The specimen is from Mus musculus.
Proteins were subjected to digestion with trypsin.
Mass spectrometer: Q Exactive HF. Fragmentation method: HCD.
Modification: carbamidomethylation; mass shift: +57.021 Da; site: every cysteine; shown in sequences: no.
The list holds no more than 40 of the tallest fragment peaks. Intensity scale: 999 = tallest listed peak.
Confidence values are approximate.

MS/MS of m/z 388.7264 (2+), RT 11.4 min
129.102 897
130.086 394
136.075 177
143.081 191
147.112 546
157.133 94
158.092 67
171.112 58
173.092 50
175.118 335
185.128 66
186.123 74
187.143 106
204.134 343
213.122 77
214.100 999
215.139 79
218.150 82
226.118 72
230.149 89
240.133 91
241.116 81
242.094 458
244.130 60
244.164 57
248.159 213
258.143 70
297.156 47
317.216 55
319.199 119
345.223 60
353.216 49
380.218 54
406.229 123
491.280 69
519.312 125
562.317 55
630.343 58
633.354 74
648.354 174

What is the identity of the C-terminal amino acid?
K (lysine).

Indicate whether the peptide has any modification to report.
Negative.

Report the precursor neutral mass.
(m/z − 1.00728) × 2 = 775.438 Da.

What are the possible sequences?
1) KELSATK [0.99]

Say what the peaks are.
  129.102 y1-H2O
  130.086 y1-NH3
  147.112 y1
  230.149 a2
  240.133 b2-H2O
  241.116 b2-NH3
  248.159 y2
  258.143 b2
  319.199 y3
  353.216 b3-H2O
  380.218 precursor-NH3++
  406.229 y4
  519.312 y5
  630.343 b6
  648.354 y6